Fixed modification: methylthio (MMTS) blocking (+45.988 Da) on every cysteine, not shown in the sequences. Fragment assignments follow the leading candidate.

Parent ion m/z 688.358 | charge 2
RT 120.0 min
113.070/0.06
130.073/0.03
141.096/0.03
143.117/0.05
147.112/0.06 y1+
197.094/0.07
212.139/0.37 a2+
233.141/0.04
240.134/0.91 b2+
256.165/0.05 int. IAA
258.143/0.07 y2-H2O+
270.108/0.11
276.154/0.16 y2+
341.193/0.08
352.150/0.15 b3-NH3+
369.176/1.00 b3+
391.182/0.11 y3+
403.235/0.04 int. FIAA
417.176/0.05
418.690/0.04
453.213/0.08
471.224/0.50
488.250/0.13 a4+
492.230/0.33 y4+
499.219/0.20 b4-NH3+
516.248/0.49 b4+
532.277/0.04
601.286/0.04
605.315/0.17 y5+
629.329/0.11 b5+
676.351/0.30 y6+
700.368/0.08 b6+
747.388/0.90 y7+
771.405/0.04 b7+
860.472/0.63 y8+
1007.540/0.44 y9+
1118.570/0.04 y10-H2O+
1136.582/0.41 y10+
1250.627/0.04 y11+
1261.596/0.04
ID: [+26.0157]-VNEFIAAITDEK (0.85)
Mods: an acetaldehyde adduct on the N-terminus
Theoretical neutral mass: 1374.7031 Da
Bonds covered: 11 of 11
From protein: F-BAR domain-containing protein (HPBE_LOCUS9834, A0A3P7ZEG5)
Protein's organism: Heligmosomoides polygyrus
Residues the ladder does not order: none

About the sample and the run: The analysed material came from Heligmosomoides polygyrus bakeri. Conditions of this sample: material: excretory-secretory products; time: L4 stage (6 days post infection). Proteolytic enzyme: trypsin. Acquisition instrument: LTQ Orbitrap Elite.